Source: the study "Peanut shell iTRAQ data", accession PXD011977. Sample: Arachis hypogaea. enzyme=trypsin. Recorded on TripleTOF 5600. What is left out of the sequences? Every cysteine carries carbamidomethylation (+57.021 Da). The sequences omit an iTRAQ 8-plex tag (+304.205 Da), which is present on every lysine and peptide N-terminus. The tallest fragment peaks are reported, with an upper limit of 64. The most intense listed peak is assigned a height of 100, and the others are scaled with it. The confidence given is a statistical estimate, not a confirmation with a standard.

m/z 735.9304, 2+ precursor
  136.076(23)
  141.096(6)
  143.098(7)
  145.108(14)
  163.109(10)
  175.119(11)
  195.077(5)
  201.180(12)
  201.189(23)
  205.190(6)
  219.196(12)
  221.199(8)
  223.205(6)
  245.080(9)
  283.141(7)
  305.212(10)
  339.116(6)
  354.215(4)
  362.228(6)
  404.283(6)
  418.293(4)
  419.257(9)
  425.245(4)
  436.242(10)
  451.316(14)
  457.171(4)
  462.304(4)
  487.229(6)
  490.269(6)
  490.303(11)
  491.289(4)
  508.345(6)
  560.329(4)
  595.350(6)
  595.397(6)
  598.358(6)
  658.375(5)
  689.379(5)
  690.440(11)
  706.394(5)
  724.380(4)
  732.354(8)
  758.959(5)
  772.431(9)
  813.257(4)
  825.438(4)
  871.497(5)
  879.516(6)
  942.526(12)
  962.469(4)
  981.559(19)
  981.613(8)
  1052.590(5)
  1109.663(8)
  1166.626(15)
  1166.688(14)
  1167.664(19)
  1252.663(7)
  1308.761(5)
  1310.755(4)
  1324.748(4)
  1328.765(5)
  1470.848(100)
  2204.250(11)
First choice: GGAPANVAIAVAR
Probability correct: 80%
Next best: other [20%]
Ion assignments: {"b8+": 942.53, "y1+": 175.12, "whole tag": 305.21, "b2+": 419.26, "b6+": 772.43, "y12+": 1109.66, "b1+": 362.23, "b5+": 658.38, "b7+": 871.50, "a3+": 462.30, "y10++": 491.29}